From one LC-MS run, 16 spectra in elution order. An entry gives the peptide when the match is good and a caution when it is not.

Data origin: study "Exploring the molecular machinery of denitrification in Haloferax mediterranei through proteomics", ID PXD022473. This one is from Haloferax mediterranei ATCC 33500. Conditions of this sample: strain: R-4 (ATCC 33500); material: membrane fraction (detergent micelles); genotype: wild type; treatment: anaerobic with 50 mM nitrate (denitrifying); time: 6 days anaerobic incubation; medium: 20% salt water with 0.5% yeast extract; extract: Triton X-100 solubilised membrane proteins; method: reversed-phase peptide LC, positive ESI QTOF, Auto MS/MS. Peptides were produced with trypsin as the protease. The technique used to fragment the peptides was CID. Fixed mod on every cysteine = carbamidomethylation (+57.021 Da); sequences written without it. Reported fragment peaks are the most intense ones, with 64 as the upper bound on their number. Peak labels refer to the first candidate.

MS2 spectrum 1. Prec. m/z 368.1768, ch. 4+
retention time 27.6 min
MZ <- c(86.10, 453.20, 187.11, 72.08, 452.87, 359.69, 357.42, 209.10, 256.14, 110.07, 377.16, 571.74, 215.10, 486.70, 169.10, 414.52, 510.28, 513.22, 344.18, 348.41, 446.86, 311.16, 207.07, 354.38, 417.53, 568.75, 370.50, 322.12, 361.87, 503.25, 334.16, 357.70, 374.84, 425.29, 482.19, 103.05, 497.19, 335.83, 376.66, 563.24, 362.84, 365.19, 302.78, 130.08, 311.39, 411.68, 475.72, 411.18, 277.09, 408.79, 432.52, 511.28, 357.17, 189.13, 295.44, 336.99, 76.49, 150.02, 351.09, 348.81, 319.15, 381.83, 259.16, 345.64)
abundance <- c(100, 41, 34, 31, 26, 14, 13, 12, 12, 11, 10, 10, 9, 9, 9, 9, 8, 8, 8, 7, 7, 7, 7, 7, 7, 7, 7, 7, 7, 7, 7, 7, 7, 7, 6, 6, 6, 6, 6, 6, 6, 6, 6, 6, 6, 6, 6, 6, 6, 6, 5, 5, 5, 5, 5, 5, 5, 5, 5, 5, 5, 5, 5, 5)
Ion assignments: 510.28 y4, 359.69 y6^2+, 486.70 y8^2+, 571.74 y10^2+, 414.52 y11^3+, 452.87 y12^3+, 432.52 b12^3+, 513.22 y9-18^2+, 563.24 y10-17^2+, 72.08 imm(V), 86.10 imm(L/I), 110.07 imm(H), 453.20 y12^3+ iso1
Proposed sequence: IDVVATDHAPHTR and a calcium ion in place of two protons (+37.947 Da), position not fixed by the fragments (0.90)
Protein match: Dihydroorotase (pyrC, I3R5S7)
Protein positions: 292-304
Organism: Haloferax mediterranei

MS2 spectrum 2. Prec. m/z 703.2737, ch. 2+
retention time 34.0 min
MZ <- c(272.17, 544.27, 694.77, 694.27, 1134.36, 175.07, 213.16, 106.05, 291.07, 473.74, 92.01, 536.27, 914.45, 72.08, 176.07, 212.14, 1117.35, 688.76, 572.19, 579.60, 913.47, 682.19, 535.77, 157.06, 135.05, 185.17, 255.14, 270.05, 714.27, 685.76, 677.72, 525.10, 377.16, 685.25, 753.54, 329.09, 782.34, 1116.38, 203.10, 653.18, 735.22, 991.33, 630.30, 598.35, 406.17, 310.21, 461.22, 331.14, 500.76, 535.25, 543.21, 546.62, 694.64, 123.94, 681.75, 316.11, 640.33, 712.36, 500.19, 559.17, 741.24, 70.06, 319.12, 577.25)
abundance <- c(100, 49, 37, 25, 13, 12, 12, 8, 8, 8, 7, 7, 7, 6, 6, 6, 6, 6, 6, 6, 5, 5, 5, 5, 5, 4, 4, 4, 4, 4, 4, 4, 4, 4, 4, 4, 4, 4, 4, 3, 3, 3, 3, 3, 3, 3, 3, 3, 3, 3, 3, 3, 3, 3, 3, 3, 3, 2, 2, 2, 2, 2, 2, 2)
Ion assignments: no ion series assigned
Proposed sequence: unassigned

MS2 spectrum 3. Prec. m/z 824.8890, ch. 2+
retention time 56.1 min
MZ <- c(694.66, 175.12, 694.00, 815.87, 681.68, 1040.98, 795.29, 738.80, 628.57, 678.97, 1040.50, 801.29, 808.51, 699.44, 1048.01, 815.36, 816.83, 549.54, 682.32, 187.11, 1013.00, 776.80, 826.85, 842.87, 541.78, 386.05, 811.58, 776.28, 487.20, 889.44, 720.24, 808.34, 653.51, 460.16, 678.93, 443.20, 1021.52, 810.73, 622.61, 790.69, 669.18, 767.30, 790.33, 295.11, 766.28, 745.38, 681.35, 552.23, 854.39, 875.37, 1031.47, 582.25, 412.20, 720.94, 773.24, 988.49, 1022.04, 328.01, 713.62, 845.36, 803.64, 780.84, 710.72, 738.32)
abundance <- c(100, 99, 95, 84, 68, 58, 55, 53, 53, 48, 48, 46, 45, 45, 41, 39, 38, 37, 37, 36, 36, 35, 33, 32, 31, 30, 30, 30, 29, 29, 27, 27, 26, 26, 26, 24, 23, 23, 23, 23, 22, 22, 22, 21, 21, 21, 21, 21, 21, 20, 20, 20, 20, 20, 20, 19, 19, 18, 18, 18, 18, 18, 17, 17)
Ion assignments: no ion series assigned
Proposed sequence: no confident match

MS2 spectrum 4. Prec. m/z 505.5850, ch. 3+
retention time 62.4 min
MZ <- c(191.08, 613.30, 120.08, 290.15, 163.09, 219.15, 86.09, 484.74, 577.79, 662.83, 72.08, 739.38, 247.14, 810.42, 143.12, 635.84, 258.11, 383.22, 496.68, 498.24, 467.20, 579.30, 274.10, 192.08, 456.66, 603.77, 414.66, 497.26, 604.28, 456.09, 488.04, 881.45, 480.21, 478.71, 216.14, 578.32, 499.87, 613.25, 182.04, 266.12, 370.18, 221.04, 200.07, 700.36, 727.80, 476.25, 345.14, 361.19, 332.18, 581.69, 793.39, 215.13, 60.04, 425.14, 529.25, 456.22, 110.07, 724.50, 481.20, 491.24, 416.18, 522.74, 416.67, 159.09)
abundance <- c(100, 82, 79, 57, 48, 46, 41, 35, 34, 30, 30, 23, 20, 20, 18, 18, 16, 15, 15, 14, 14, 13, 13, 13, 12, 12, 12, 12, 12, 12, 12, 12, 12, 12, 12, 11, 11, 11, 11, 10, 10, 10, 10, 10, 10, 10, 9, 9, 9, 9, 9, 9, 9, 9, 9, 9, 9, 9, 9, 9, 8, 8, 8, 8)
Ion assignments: 383.22 y3, 498.24 y4, 739.38 y7, 810.42 y8, 881.45 y9, 484.74 y10^2+, 577.79 y12^2+, 613.30 y13^2+, 662.83 y14^2+, 191.08 b1, 290.15 b2, 361.19 b3, 793.39 y8-17, 604.28 y13-18^2+, 529.25 b5-18, 163.09 a1, 258.11 int. AGE, 274.10 int. GES, 345.14 int. AGES, 60.04 imm(S), 72.08 imm(V), 86.09 imm(L/I), 110.07 imm(H), 120.08 imm(F)
Proposed sequence: (+43.01)-FVAGESAAGALDHAR (0.85); or something unlisted (0.15)
Intensity explained: 60%
Protein match: proline dehydrogenase (yusM, I3R1E5)
Protein positions: 9-23
Organism: Haloferax mediterranei

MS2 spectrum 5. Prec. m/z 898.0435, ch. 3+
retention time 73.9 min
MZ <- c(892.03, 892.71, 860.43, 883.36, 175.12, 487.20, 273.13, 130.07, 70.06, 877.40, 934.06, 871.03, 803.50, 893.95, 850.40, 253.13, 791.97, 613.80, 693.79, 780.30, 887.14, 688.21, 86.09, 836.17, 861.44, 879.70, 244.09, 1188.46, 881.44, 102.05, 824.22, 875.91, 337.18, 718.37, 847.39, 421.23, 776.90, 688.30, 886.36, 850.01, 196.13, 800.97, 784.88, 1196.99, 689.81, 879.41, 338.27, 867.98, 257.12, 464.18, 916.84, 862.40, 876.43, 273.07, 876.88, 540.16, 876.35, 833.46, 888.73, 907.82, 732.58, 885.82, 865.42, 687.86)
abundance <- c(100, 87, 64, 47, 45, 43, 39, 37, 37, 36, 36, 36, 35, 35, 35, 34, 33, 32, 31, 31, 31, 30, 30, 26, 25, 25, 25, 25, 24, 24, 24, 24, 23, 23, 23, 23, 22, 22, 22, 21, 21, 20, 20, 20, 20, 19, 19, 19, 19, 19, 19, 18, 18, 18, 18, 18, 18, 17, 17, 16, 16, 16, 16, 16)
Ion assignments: no ion series assigned
Proposed sequence: no peptide assigned

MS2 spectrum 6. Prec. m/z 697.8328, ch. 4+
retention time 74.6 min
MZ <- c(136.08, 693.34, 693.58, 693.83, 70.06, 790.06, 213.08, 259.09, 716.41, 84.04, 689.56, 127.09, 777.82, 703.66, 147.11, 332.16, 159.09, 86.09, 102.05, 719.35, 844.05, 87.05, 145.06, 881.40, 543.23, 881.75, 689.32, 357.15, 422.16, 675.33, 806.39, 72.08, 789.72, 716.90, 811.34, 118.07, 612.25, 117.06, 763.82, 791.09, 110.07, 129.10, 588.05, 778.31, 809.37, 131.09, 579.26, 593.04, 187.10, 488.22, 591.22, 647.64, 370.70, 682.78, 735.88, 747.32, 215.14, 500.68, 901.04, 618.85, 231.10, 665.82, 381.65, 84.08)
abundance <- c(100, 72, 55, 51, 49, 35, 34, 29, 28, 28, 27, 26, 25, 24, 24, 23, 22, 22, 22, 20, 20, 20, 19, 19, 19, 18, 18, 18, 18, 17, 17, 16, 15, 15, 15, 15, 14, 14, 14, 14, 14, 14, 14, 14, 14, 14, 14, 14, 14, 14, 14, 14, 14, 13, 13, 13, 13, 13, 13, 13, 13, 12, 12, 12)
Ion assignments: no ion series assigned
Proposed sequence: no confident match

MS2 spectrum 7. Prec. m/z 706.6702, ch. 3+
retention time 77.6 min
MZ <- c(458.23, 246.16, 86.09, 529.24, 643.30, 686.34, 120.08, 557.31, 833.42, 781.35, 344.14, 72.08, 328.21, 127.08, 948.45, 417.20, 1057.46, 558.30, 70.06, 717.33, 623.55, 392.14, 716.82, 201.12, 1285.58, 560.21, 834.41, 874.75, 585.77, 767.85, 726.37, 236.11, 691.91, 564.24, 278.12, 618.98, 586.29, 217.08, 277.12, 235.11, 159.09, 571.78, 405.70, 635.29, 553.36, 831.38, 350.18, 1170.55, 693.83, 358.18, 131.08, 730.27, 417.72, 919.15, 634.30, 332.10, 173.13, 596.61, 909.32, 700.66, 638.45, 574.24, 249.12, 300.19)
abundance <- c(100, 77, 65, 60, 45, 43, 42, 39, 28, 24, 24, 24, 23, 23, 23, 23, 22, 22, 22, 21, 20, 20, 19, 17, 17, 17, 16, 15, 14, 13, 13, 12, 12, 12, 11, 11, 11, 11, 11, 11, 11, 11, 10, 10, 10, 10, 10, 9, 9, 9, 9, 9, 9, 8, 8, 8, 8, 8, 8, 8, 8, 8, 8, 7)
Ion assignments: 246.16 y2, 458.23 y4, 557.31 y5, 686.34 y6, 833.42 y7, 948.45 y8, 328.21 b2, 726.37 b5, 1057.46 b8, 529.24 b8^2+, 1170.55 b9, 585.77 b9^2+, 1285.58 b10, 643.30 b10^2+, 716.82 b11^2+, 781.35 b12^2+, 405.70 b6-17^2+, 634.30 b10-18^2+, 700.66 precursor-18^3+, 344.14 int. DDL, 392.14 int. DFE, 730.27 int. PDWTDD, 70.06 imm(P), 72.08 imm(V), 86.09 imm(L/I), 120.08 imm(F), 159.09 imm(W), 717.33 b11^2+ iso1
Proposed sequence: K(+43.01)RPDWTDDLDFEVPDAR (0.70); or (+43.01)-KRPDWTDDLDFEVPDAR (0.15); or something unlisted (0.15)
The site of the modification is ambiguous.
Protein match: 4Fe-4S dicluster domain-containing protein (hdrD, I3R150)
Protein positions: 420-436
Organism: Haloferax mediterranei

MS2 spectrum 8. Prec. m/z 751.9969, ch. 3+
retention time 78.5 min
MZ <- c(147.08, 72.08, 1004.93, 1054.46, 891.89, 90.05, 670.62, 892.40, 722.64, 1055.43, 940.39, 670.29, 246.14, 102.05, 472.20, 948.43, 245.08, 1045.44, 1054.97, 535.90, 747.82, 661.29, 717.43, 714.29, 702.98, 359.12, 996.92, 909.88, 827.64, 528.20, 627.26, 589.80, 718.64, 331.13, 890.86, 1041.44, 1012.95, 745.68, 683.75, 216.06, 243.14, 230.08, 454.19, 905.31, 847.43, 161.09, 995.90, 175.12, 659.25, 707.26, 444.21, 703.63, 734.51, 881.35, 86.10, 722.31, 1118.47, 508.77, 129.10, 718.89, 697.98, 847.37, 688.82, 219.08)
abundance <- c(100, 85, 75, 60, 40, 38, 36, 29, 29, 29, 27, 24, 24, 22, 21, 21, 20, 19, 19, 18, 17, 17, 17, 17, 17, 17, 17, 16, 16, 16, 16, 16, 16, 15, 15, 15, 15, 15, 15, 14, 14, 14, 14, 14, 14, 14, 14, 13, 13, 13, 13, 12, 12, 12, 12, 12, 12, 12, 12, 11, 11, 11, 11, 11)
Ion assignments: 147.08 y2, 1055.43 y9, 891.89 y16^2+, 948.43 y17^2+, 1012.95 y18^2+, 230.08 b3, 359.12 b4, 472.20 b5, 890.86 b16^2+, 940.39 b17^2+, 1004.93 b18^2+, 1054.46 b19^2+, 847.37 y15-18^2+, 454.19 b5-18, 995.90 b18-18^2+, 1045.44 b19-18^2+, 444.21 a5, 245.08 int. DE, 72.08 imm(V), 86.10 imm(L/I)
Proposed sequence: GGDELAELGELDEREEVEVGA plus a calcium ion in place of two protons (+37.947 Da), site not determined (0.40); or something unlisted (0.60)

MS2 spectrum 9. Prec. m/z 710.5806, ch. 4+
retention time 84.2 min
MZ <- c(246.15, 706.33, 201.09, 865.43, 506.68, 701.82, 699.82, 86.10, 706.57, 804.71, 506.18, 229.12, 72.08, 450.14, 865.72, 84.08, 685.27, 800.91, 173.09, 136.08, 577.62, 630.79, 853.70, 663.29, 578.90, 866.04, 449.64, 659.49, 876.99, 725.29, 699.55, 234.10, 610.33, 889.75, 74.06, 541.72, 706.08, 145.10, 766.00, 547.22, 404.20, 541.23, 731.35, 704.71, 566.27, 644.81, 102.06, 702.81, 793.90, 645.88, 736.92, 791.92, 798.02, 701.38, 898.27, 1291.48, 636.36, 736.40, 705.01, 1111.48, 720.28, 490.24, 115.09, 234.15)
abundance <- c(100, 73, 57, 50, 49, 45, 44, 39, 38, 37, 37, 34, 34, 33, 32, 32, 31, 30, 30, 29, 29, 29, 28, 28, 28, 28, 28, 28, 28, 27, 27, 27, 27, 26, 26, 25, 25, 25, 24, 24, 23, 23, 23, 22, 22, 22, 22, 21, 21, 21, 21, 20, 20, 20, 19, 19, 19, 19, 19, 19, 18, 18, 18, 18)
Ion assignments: 246.15 y2, 636.36 y11^2+, 736.40 y13^2+, 800.91 y14^2+, 865.43 y15^2+, 610.33 y16^3+, 889.75 y23^3+, 173.09 b2, 898.27 b8, 791.92 y14-18^2+, 74.06 a1, 145.10 a2, 706.08 precursor-18^4+, 706.33 precursor-17^4+, 72.08 imm(V), 86.10 imm(L/I), 102.06 imm(E), 706.57 precursor-17^4+ iso1
Proposed sequence: TAEQEADDIVEEAEAKREELVAEAR plus a calcium ion in place of two protons (+37.947 Da), site not determined (0.40); or something unlisted (0.60)

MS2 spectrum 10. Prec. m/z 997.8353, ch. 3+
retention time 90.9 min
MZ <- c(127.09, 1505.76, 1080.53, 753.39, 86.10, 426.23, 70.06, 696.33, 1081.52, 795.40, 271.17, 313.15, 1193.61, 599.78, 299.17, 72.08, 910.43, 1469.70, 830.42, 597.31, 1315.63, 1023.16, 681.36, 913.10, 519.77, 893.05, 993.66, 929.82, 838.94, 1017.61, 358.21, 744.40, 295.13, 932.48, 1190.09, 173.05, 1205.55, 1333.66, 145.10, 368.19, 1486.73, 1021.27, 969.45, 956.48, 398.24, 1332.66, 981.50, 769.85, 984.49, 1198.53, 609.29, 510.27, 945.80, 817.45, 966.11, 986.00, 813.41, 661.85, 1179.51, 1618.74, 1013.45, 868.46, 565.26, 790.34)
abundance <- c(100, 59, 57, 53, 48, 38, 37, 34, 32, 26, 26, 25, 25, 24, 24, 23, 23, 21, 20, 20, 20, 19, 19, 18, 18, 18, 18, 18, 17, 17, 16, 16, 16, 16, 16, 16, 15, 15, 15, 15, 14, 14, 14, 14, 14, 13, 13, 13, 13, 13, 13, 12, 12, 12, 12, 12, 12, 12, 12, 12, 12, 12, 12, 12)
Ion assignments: 609.29 y5, 696.33 y6, 795.40 y7, 910.43 y8, 1080.53 y10, 1193.61 y11, 597.31 y11^2+, 1505.76 y14, 753.39 y14^2+, 838.94 y15^2+, 981.50 y18^2+, 299.17 b3, 813.41 b8, 1315.63 b13, 1486.73 b14, 956.48 b18^2+, 830.42 y15-17^2+, 1081.52 y20-17^2+, 681.36 b7-17, 1013.45 b10-17, 1469.70 b14-17, 271.17 a3, 173.05 int. DG, 313.15 int. PSQ, 358.21 int. SVK(+43.01), 70.06 imm(P), 72.08 imm(V), 86.10 imm(L/I)
Proposed sequence: QLGATNLDGCVSVK(+43.01)PSQIGLDVSDTAFR (0.40); or something unlisted (0.60)

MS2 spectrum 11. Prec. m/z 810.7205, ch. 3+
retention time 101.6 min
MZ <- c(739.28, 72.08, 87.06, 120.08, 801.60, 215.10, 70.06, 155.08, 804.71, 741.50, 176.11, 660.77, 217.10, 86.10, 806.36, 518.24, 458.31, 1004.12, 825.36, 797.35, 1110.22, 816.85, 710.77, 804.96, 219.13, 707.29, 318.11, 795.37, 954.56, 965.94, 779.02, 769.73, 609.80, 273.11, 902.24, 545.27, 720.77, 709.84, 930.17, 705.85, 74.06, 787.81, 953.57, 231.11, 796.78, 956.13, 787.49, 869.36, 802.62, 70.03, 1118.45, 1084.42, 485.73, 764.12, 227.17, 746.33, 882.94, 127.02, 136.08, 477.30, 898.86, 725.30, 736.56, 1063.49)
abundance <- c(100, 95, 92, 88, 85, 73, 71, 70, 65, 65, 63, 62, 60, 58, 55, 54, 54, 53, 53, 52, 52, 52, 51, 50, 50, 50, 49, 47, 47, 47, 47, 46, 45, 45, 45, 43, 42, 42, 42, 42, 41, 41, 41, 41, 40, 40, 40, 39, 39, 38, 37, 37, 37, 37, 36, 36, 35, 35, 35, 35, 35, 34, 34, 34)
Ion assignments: no ion series assigned
Proposed sequence: none found

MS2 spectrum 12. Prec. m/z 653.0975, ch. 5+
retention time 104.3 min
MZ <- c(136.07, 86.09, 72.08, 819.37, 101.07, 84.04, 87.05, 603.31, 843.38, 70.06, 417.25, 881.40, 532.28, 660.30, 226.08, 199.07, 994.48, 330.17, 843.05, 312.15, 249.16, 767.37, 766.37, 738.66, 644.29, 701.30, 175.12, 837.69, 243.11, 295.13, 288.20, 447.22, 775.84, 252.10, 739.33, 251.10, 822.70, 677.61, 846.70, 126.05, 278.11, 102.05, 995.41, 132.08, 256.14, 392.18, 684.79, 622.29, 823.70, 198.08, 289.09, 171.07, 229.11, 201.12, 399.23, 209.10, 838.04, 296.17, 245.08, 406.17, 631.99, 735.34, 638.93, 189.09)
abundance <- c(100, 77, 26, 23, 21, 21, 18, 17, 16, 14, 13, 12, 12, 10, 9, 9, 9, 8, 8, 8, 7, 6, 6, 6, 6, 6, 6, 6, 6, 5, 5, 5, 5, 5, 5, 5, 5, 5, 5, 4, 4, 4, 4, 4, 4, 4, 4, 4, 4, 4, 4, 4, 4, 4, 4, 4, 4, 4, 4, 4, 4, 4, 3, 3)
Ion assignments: 175.12 y1, 288.20 y2, 417.25 y3, 532.28 y4, 603.31 y5, 766.37 y6, 881.40 y7, 994.48 y8, 738.66 y18^3+, 819.37 y20^3+, 843.05 y21^3+, 330.17 b3, 735.34 b6, 399.23 y3-18, 199.07 b2-18, 312.15 b3-18, 102.05 a1, 189.09 a2, 201.12 int. SL, 209.10 int. AH, 243.11 int. NQ, 245.08 int. DE, 392.18 int. YLD, 406.17 int. YNQ, 70.06 imm(P), 72.08 imm(V), 84.04 imm(E-18), 86.09 imm(L/I), 87.05 imm(N), 136.07 imm(Y)
Proposed sequence: ESLYNQANQIAHDEAPWVYLDYADELR with a potassium ion in place of a proton (+37.956 Da) (unlocalised) (0.40); or something unlisted (0.60)

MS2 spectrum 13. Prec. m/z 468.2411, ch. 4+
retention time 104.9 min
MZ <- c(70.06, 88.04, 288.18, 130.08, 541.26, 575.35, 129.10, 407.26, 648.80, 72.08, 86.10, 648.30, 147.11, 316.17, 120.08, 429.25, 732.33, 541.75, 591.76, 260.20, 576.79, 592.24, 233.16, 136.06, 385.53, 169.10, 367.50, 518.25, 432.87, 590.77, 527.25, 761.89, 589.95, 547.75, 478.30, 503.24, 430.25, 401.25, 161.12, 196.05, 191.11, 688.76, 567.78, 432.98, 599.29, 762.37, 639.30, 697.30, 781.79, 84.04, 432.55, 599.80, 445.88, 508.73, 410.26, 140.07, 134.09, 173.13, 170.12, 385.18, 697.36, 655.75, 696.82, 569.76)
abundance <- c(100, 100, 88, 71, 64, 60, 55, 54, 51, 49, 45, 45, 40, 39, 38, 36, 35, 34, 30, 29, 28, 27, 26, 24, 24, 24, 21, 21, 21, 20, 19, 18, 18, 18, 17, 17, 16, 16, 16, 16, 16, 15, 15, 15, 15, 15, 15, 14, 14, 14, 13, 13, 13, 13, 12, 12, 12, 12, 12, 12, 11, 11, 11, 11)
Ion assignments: 147.11 y1, 260.20 y2, 407.26 y3, 478.30 y4, 575.35 y5, 288.18 y5^2+, 527.25 y9^2+, 697.36 y12^2+, 761.89 y13^2+, 129.10 y1-18, 130.08 y1-17, 518.25 y9-18^2+, 173.13 a2, 316.17 int. PAF, 429.25 int. PAFI, 70.06 imm(P), 72.08 imm(V), 84.04 imm(E-18), 86.10 imm(L/I), 88.04 imm(D), 120.08 imm(F)
Proposed sequence: LSFEVQLPEVDPAFIK with a potassium ion in place of a proton (+37.956 Da); the site is not settled (0.90)

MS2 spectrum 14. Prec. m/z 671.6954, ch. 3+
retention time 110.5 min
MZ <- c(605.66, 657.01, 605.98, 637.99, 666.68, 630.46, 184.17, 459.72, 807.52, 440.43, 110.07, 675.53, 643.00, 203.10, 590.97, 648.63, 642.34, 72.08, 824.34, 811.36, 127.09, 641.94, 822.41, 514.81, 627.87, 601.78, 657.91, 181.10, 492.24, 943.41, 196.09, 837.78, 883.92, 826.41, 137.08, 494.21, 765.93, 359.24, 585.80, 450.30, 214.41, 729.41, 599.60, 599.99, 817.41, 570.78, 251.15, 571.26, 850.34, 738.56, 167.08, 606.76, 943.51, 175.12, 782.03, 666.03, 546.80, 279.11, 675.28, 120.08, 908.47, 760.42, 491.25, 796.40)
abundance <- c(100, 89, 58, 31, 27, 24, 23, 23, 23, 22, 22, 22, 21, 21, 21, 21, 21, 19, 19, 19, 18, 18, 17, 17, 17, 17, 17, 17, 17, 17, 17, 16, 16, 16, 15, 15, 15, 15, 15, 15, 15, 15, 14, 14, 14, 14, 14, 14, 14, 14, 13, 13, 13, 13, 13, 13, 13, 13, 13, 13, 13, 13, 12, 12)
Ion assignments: no ion series assigned
Proposed sequence: unknown

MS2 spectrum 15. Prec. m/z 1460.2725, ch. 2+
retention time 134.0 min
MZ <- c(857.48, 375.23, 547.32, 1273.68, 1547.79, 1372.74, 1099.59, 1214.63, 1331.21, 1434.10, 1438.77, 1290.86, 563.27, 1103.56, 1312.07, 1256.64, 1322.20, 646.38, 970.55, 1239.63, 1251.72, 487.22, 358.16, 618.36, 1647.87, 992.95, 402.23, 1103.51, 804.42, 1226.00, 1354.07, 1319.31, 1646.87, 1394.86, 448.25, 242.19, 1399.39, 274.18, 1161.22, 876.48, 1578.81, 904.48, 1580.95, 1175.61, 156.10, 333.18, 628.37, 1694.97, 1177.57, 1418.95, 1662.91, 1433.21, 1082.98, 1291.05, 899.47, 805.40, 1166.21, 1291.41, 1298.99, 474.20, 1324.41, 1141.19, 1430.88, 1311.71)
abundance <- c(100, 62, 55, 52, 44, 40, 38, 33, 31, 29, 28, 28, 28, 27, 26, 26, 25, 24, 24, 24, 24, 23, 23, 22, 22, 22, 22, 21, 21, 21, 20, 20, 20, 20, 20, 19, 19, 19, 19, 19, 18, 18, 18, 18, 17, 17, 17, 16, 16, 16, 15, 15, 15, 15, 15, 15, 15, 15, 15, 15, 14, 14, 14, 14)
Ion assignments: 274.18 y2, 375.23 y3, 547.32 y5, 646.38 y6, 857.48 y8, 970.55 y9, 1099.59 y10, 1214.63 y11, 1547.79 y14, 1646.87 y15, 448.25 b3, 563.27 b4, 805.40 b6, 904.48 b7, 1103.56 b9, 1273.68 b11, 1372.74 b12, 628.37 y6-18, 1256.64 b11-17, 876.48 a7, 358.16 int. DLE, 1647.87 y15 iso1
Proposed sequence: (+43.01)-YLKDLEVAQAVVGYIDELPNVTATVR (0.60); or YLK(+43.01)DLEVAQAVVGYIDELPNVTATVR (0.20); or something unlisted (0.20)
The site of the modification is ambiguous.

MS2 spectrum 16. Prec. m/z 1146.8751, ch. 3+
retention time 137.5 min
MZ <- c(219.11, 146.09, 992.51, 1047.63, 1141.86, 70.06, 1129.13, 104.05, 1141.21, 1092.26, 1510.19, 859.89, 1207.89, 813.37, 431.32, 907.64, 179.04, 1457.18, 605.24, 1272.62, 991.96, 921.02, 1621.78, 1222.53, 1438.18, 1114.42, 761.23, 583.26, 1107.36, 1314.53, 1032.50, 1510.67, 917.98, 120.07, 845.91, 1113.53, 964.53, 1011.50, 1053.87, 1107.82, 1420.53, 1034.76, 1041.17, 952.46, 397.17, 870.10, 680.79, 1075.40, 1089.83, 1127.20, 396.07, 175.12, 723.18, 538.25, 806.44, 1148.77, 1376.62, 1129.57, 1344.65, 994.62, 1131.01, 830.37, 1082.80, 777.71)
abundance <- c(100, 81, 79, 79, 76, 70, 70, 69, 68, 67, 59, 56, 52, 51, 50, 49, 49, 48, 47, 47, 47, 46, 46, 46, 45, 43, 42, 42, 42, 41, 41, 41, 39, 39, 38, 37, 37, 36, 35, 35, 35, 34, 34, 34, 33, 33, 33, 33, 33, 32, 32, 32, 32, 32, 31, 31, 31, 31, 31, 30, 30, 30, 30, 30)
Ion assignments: 175.12 y1, 806.44 y7, 992.51 y9, 830.37 y15^2+, 1272.62 y24^2+, 1344.65 y26^2+, 1314.53 y12-17, 991.96 y19-17^2+, 1457.18 y29-18^2+, 1141.21 precursor-17^3+
Proposed sequence: TAFTSGDAGSIFNVAGALVLNTADDADLASNFVR with a calcium ion in place of two protons (+37.947 Da) (unlocalised) (0.35); or something unlisted (0.65)